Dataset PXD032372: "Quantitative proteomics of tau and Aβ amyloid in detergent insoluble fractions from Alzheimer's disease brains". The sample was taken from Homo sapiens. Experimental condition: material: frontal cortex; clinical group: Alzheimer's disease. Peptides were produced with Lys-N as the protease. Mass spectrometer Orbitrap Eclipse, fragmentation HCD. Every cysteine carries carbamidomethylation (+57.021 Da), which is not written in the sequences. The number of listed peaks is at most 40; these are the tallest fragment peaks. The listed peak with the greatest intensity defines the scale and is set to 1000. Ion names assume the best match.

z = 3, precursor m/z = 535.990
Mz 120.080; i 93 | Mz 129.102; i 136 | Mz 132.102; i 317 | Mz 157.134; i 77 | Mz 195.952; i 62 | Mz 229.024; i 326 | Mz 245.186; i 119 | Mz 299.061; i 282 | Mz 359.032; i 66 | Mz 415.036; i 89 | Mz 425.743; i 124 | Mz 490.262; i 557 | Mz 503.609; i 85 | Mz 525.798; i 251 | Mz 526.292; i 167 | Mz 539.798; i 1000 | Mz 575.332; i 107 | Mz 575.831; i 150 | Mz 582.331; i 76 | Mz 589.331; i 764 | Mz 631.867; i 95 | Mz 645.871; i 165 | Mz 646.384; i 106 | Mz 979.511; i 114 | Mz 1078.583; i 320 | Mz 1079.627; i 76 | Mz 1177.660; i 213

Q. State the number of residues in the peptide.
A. It contains 15 residues.

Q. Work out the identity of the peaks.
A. {"132.102": "y1", "245.186": "y2", "425.743": "b8²⁺", "979.511": "b9", "490.262": "b9²⁺", "1078.583": "b10", "539.798": "b10²⁺", "1177.660": "b11", "589.331": "b11²⁺", "645.871": "b12²⁺"}

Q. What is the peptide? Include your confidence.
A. KALTGHLEEVVLALL, firm